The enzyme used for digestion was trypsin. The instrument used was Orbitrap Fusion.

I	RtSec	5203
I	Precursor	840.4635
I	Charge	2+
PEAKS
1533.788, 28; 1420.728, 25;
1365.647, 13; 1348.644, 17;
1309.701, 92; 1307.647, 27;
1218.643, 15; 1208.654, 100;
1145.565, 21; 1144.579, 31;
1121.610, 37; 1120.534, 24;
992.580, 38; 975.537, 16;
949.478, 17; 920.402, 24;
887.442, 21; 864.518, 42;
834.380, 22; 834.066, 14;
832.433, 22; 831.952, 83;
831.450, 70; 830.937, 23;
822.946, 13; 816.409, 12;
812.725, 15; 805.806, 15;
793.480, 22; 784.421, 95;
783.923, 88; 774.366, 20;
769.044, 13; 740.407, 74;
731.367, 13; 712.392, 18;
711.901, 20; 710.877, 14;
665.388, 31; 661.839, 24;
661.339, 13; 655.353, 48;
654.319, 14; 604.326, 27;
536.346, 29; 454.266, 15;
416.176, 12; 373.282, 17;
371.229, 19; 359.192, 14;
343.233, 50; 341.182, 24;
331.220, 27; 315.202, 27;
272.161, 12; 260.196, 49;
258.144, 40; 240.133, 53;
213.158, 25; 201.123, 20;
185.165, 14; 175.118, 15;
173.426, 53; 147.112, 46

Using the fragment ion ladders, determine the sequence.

Since the precursor at m/z 840.4635 has charge 2+, its neutral mass is 1678.912 Da.

y ladder, read from the C-terminal end, beginning with water plus a proton (19.018):
y1 147.112: +128.094 = K
y2 260.196: +113.084 = L/I
y3 373.282: +113.086 = L/I
y4 536.346: +163.064 = Y
y5 665.388: +129.042 = E
y6 793.480: +128.092 = K
y7 864.518: +71.038 = A
y8 992.580: +128.062 = Q
y9 1121.610: +129.030 = E
y10 1208.654: +87.044 = S
y11 1309.701: +101.047 = T
MH+ - last y ion: 370.22 = an open gap

From a start of one proton (1.007), the b ions read from the N-terminal end:
b2 201.123: +200.116 = possibly L/I + S, or T + V
b3 258.144: +57.021 = G
b4 371.229: +113.085 = L/I
b(n) 816.409: +445.180 = an open gap
b(n) 887.442: +71.033 = A
b(n) 1144.579: +257.137 = possibly E + K, or R + T
b(n) 1307.647: +163.068 = Y
b(n) 1420.728: +113.081 = L/I
Gap between the last b ion and the whole peptide (MH+, less water): 241.18 = possibly K + L/I

The steps fix <200.116>GLTSEQAKEYLLK, where a mass stands for residues that they leave open. Read L as L or I.

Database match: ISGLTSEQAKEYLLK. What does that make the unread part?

200.116: IS, 200.116 by calculation
Its calculated mass is 1678.914 Da, and the precursor gives 1678.912.

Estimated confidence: firm
Peak annotations: y1 = 147.112; b2 = 201.123; b3-H2O = 240.133; b3 = 258.144; y2 = 260.196; int(GLT) = 272.161; a4 = 343.233; int(SGLT) = 359.192; b4 = 371.229; y3 = 373.282; int(SEQA) = 416.176; b5-H2O = 454.266; y4 = 536.346; b12++ = 654.319; y11++ = 655.353; y5 = 665.388; b13++ = 710.877; y12++ = 711.901; y13++ = 740.407; y14++ = 783.923; y14++ 13C = 784.421; y6 = 793.480; b8 = 816.409; prec-H2O++ = 831.450; prec-NH3++ = 831.952; y7 = 864.518; b9 = 887.442; y8-NH3 = 975.537; y8 = 992.580; y9 = 1121.610; b11 = 1144.579; y10 = 1208.654; b12 = 1307.647; y11 = 1309.701; b13 = 1420.728; b14 = 1533.788